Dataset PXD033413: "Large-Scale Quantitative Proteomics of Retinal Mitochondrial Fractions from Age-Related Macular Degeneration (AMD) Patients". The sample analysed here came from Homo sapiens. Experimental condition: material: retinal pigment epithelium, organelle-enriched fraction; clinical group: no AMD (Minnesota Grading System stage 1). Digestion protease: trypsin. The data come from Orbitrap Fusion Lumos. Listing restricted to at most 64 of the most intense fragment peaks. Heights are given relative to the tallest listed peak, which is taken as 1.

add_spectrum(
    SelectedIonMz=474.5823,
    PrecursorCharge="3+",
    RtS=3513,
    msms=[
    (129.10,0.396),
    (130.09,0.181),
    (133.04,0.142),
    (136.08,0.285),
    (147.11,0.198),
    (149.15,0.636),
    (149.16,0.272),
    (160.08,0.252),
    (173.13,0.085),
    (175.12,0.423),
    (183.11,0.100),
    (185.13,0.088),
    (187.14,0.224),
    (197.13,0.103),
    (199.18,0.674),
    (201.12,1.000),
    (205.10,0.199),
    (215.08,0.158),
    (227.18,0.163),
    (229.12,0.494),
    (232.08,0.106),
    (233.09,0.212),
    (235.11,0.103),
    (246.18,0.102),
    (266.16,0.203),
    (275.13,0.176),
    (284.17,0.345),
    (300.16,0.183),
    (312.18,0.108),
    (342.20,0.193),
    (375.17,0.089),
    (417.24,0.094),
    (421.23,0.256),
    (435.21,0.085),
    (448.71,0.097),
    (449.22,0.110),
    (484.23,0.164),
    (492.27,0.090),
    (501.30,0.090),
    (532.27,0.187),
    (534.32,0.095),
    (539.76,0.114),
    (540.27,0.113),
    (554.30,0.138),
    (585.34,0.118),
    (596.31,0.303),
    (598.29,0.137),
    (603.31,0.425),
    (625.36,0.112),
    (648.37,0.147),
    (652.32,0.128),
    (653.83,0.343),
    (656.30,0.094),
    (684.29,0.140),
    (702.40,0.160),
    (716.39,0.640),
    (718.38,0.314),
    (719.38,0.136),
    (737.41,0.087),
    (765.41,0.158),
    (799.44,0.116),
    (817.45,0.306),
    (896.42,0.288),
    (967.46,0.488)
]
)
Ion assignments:
147.11,y1
284.17,y2
421.23,y3
534.32,y4
896.42,y6
448.71,y6^2+
967.46,y7
484.23,y7^2+
598.29,y9^2+
227.18,b2
342.20,b3
129.10,y1-H2O
130.09,y1-NH3
266.16,y2-H2O
199.18,a2
300.16,internal DIA
133.04,immonium C(cam)
First choice: LLDIAC[+57.0215]W[+15.9949]IHHK [0.90]
Matched intensity: 30%
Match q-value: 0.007
Source protein: Cathepsin D (CTSD, P07339)
Species: Homo sapiens
Order not fixed by the main ion series: C6-W7